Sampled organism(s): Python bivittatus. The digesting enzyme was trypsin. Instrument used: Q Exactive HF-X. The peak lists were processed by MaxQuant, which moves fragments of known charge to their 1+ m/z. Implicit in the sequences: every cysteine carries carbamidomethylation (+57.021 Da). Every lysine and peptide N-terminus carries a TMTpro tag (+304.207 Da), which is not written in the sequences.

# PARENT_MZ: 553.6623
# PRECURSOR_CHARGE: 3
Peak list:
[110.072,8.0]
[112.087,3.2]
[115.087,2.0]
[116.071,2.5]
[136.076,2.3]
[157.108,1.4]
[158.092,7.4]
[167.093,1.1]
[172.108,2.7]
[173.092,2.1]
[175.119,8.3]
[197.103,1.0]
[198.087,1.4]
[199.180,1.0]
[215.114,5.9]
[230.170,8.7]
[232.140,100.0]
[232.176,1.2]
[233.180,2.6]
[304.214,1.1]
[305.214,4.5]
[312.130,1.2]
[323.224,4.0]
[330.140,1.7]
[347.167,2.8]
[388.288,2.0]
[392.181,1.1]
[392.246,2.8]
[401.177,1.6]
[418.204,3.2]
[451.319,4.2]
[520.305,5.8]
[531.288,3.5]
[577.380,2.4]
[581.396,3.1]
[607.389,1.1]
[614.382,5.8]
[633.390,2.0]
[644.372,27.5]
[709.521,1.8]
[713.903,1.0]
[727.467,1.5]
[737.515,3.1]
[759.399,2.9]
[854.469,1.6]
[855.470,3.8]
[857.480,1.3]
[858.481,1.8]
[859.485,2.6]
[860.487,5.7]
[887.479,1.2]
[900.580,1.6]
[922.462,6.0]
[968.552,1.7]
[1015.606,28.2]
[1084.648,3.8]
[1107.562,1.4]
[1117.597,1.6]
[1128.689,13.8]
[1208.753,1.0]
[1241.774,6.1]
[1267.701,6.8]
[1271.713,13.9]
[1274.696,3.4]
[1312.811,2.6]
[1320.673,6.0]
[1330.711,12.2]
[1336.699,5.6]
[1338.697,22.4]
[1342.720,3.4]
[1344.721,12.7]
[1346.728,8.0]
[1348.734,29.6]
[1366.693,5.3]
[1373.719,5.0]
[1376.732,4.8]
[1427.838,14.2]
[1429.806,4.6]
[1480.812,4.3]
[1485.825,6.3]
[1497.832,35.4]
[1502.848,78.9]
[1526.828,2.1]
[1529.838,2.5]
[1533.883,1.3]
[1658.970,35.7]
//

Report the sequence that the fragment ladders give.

Precursor m/z = 553.6623, charge = 3+, neutral mass = 1657.965 Da.

The y-ion series, read from the C-terminus, with a start of 19.018 (water plus a proton):
y1 175.119: +156.101 = R
y2 232.140: +57.021 = G
y3 347.167: +115.027 = D
y4 418.204: +71.037 = A
y5 531.288: +113.084 = L/I
y6 644.372: +113.084 = L/I
y7 759.399: +115.027 = D
y8 922.462: +163.063 = Y
MH+ minus the last y ion: 736.51 = K(+304.21) with the terminal +304.21

In the b series, reading runs from the N-terminus and begins at a proton (1.007):
b1 737.515: +736.508 = K(+304.21) with the terminal +304.21
b2 900.580: +163.065 = Y
b3 1015.606: +115.026 = D
b4 1128.689: +113.083 = L/I
b5 1241.774: +113.085 = L/I
b6 1312.811: +71.037 = A
b7 1427.838: +115.027 = D
Remaining mass between the last b ion and MH+ - H2O: 213.12 = a gap that fits G + R, or N + V (order open)

The peptide that matches is KYDIIADGR, with a calculated mass of 1657.965 Da. These steps cannot tell L from I.

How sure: 99%
Fragment matches:
112.087 → imm R-NH3
136.076 → imm Y
157.108 → y1-H2O
158.092 → y1-NH3
175.119 → y1
215.114 → y2-NH3
232.140 → y2
305.214 → cleaved tag
330.140 → y3-NH3
347.167 → y3
392.181 → YDI internal
401.177 → y4-NH3
418.204 → y4
531.288 → y5
644.372 → y6
709.521 → a1
737.515 → b1
759.399 → y7
900.580 → b2
922.462 → y8
1015.606 → b3
1128.689 → b4
1241.774 → b5
1312.811 → b6
1427.838 → b7
1658.970 → precursor